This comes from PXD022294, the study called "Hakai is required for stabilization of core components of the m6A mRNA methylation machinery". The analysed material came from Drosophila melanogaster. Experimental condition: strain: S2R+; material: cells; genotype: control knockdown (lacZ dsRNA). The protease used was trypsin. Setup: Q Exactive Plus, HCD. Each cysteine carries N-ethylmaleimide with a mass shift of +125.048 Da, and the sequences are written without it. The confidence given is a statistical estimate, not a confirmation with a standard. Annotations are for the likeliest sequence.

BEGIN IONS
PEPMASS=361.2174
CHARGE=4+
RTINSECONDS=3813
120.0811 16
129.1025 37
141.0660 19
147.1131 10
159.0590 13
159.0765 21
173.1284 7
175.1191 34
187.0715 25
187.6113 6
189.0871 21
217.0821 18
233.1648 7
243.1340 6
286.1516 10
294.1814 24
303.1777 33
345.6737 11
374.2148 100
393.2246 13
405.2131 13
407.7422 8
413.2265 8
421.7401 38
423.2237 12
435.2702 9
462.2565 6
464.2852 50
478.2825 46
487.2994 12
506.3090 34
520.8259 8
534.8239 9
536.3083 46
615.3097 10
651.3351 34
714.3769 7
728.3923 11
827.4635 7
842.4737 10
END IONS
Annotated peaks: 175.12 [y1 +R] | 303.18 [y2 +Q] | 374.21 [y3 +A] | 187.61 [y3++] | 487.30 [y4 +L] | 842.47 [b7] | 421.74 [b7++] | 478.28 [b8++ +L] | 534.82 [b9++ +L] | 286.15 [y2-NH3] | 413.23 [b7-NH3++]
Proposed peptide: KVVTREELLAQR
Confidence: 0.90
Chemical formula: C62H112N20O19
Monoisotopic mass: 1440.8413 Da
Error: -0.5 ppm
Bond coverage: 5 of 11
Observed mass: 1440.840 Da
Order not fixed by the main ion series: K1-E7